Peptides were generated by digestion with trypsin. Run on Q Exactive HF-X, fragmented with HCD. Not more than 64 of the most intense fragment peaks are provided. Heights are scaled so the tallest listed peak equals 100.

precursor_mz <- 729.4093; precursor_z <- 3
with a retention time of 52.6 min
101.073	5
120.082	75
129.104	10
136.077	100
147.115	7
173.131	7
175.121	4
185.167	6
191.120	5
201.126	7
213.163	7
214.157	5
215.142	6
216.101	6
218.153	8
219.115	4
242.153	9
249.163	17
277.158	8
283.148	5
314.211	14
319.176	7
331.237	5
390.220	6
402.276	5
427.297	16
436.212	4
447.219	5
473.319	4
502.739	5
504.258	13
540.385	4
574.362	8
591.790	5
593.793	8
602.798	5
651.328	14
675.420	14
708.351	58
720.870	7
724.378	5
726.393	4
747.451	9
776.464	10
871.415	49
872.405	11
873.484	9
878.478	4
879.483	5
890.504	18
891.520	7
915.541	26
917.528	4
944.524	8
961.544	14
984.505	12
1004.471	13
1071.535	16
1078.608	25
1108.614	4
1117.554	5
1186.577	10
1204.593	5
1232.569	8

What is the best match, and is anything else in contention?
KLIQYTPAYFANTTTAALAK
Confidence: 0.99

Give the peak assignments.
Imm-Y (136.077) | Imm-F (120.082) | b8 (915.541) | b9 (1078.608) | y9 (890.504) | y10 (961.544) | y3-NH3 (314.211) | y7 (675.420) | y8 (776.464) | y1-H2O (129.104) | int. IQ (242.153) | b6 (747.451) | y9-NH3 (873.484) | y10-NH3 (944.524) | y2 (218.153) | y6 (574.362) | y2-NH3 (201.126) | y1 (147.115) | int. NT (216.101) | int. FA-CO (191.120) | y4 (402.276) | int. IQ-CO (214.157) | y3 (331.237) | Imm-Q (101.073) | y5 (473.319) | y11 (1108.614) | int. FA (219.115)
Another precursor seems to contribute: YLNFHNSQISLYGFNASGR/3 at m/z 730.04, with y1 (175.121) | b2 (277.158) | y3 (319.176) | y5 (504.258) | y6 (651.328) | y7 (708.351) | y8 (871.415) | y9 (984.505) | b8 (1004.471) | y10 (1071.535) | b9 (1117.554) | b10 (1204.593)